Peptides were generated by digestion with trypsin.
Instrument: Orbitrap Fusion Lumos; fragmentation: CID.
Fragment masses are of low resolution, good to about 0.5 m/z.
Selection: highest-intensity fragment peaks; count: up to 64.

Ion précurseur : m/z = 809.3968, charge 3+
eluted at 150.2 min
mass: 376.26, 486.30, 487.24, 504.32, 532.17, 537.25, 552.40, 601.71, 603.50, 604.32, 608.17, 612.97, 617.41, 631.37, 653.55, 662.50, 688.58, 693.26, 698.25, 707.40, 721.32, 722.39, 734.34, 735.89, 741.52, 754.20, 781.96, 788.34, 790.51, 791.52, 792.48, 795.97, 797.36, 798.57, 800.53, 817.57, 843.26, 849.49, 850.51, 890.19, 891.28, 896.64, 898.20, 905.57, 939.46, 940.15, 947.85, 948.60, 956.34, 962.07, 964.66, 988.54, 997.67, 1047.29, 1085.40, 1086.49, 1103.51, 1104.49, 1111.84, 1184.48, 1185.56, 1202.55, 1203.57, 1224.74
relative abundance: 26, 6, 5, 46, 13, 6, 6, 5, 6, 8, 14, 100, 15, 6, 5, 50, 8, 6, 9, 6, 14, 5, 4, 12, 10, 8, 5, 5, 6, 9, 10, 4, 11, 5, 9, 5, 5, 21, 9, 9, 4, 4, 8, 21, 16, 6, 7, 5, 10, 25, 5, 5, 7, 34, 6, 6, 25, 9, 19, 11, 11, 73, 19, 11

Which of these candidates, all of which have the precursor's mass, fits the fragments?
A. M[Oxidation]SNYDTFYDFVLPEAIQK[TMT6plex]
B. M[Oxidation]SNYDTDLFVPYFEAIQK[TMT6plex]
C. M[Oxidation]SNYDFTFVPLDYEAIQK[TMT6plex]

Candidate B. A count of matched b and y ions gives 6 for A, 16 for B and 6 for C.

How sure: 0.99
Labelled peaks:
- y(1), 376.26
- y(2)-H2O, 486.30
- y(2), 504.32
- b(9)²⁺, 552.40
- b(10)²⁺, 601.71
- y(8)²⁺, 612.97
- y(3), 617.41
- y(9)²⁺, 662.50
- y(4), 688.58
- y(10)²⁺, 735.89
- y(11)²⁺, 792.48
- y(5)-NH3, 800.53
- y(5), 817.57
- b(7), 843.26
- b(15)²⁺, 905.57
- b(8), 956.34
- b(16)²⁺, 962.07
- y(6), 964.66
- b(9)-H2O, 1085.40
- b(9), 1103.51
- b(9) M+1, 1104.49
- b(10)-H2O, 1184.48
- b(10), 1202.55
- b(10) M+1, 1203.57
- y(8), 1224.74